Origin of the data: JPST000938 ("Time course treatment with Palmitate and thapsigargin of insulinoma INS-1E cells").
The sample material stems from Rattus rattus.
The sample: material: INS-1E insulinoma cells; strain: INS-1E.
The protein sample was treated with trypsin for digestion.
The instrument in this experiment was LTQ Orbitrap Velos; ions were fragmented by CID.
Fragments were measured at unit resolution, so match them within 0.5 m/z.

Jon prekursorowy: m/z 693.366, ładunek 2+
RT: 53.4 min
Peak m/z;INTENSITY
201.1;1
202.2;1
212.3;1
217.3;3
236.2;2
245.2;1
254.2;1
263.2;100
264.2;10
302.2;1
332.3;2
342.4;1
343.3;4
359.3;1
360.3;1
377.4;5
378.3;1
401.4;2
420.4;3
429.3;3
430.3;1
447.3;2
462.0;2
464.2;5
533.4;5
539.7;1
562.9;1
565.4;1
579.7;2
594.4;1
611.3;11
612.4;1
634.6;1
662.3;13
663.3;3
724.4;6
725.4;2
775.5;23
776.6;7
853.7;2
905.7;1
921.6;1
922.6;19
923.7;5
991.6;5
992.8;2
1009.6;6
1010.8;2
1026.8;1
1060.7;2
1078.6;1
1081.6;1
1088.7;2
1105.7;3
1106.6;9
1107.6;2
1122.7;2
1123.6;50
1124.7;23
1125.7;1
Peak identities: y2 (263.2), y3 (377.4), y3 M+1 (378.3), b1 (420.4), y4 (464.2), b2 (533.4), y5 (611.3), y5 M+1 (612.4), b3 (662.3), b3 M+1 (663.3), y6 (724.4), y6 M+1 (725.4), b4 (775.5), b4 M+1 (776.6), b5 (922.6), b5 M+1 (923.7), b6-H2O (991.6), b6-H2O M+1 (992.8), b6 (1009.6), b6 M+1 (1010.8), b7-H2O (1105.7), b7-NH3 (1106.6), b7-NH3 M+1 (1107.6), b7 (1123.6), b7 M+1 (1124.7)
Match: [iTRAQ8plex]-DLELFSNPF [99%]
PTMs: an iTRAQ 8-plex tag on the N-terminus
Molecular formula: C58[13C]7H96N13[15N]O19
Share of listed intensity explained: 83%
Bonds covered: 7 of 8
From protein: RCG25289 (Epm2aip1, A6I3J2)
Protein positions: 485-493
Order not fixed by the main ion series: P8-F9